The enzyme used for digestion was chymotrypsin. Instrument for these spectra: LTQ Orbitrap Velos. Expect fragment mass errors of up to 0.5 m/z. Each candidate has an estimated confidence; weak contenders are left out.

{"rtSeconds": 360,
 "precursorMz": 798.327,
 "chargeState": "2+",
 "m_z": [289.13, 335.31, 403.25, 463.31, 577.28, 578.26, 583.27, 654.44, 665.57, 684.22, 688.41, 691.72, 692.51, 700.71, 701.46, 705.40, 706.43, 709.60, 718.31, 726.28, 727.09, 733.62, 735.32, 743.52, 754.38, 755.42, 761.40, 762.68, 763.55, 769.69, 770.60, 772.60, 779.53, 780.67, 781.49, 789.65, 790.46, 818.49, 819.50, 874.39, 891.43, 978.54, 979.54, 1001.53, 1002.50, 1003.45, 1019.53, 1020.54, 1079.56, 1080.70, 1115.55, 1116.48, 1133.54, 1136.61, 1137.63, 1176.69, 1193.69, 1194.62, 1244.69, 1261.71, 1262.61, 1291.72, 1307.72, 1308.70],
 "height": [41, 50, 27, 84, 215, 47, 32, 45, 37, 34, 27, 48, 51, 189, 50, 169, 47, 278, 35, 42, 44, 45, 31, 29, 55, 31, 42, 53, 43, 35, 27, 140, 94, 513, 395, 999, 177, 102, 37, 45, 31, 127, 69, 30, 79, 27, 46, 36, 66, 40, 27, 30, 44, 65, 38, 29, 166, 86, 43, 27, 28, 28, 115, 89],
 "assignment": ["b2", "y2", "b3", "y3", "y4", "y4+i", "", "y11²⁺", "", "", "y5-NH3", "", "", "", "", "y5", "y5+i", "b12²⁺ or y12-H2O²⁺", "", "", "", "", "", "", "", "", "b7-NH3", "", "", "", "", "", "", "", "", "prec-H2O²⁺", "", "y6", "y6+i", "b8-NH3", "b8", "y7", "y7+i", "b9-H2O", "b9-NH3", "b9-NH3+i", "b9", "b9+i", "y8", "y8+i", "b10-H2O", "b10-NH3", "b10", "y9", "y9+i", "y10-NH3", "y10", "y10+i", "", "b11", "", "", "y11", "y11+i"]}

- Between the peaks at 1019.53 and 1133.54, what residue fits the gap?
  Spacing 114.01 -> asparagine (N), residue mass 114.04.

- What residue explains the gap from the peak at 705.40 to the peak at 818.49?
  Gap: 113.09 | Match: leucine or isoleucine (L/I) | Residue mass: 113.08

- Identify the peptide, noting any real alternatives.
  C[Carbamidomethyl]QNGGTC[Carbamidomethyl]LQNQRC[Carbamidomethyl]
Match confidence: 99%
Other contenders: none

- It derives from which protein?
  Netrin-G2 (NTNG2, Q96CW9), residues 463 to 475.

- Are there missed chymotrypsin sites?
  Total missed: 1 (after L8).

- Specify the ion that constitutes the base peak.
  Ion: prec-H2O²⁺. m/z: 789.65. Corresponds to the whole peptide after loss of water.